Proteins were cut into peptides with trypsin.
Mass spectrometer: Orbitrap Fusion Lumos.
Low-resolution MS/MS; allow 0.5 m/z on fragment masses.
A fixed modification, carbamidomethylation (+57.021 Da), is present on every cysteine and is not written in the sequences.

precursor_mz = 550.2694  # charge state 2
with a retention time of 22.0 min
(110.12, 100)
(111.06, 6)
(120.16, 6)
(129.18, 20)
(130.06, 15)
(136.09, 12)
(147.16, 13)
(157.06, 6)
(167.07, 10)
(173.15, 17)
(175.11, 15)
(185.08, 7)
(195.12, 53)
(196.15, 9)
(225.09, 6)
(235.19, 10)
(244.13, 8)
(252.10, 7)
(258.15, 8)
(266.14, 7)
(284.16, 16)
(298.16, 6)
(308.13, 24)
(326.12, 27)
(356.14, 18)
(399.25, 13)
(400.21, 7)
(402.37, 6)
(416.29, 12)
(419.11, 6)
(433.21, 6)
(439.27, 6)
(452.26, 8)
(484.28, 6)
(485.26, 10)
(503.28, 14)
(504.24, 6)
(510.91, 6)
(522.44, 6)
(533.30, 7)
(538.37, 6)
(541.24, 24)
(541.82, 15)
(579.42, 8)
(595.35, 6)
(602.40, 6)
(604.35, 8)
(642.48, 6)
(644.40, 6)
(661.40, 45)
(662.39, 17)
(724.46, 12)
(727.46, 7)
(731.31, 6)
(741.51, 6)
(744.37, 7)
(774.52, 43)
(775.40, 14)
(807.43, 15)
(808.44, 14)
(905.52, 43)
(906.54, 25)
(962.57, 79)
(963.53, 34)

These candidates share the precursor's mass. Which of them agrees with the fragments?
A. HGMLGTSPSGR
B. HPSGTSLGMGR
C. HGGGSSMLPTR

A

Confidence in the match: secure
What each peak is:
* 157.06 = y1-H2O
* 167.07 = a2
* 175.11 = y1
* 195.12 = b2
* 298.16 = a3
* 308.13 = b3-H2O
* 326.12 = b3
* 399.25 = y4-NH3
* 416.29 = y4
* 439.27 = b4
* 485.26 = y5-H2O
* 503.28 = y5
* 541.24 = prec-H2O^2+
* 604.35 = y6
* 644.40 = y7-NH3
* 661.40 = y7
* 662.39 = y7 isotope
* 774.52 = y8
* 775.40 = y8 isotope
* 905.52 = y9
* 906.54 = y9 isotope
* 962.57 = y10
* 963.53 = y10 isotope